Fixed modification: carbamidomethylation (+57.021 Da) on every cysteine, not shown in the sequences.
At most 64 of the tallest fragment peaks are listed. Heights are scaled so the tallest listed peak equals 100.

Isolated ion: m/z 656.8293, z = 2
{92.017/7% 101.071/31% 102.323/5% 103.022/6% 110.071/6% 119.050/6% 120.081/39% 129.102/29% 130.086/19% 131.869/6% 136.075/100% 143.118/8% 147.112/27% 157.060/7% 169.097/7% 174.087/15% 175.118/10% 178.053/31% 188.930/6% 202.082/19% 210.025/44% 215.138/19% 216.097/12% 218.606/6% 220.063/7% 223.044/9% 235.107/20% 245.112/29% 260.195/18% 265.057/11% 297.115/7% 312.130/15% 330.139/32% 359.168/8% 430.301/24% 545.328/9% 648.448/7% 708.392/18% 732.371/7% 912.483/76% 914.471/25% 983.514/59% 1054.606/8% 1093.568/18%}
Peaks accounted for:
147.112 → y1 +K
260.195 → y2 +L
430.301 → y4 +GI
545.328 → y5 +D
708.392 → y6 +Y
912.483 → y8 +GF
983.514 → y9 +A
202.082 → b2 +NS
330.139 → b3 +Q
129.102 → y1-H2O
130.086 → y1-NH3
1093.568 → y10-H2O
312.130 → b3-H2O
174.087 → a2
216.097 → internal SQ
101.071 → imm. Q
120.081 → imm. F
136.075 → imm. Y
Likeliest peptide: NSQAGFYDGILK (65%) / NSQAGFYDGIIK (35%)
Mass alone cannot separate the I and L versions.

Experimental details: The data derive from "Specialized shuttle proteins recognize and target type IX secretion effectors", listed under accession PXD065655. Sampled organism(s): Flavobacterium johnsoniae. Conditions of this sample: strain: CJ1827 (streptomycin-resistant derivative of ATCC 17061); material: cell lysate; medium: Casitone Yeast Extract (CYE); extract: anti-GFP co-immunoprecipitation after DSSO cross-linking. The protease here was trypsin. Mass spectrometer: Q Exactive Plus. Multiply charged fragments may be listed at their singly charged m/z, since the data were charge-deconvoluted.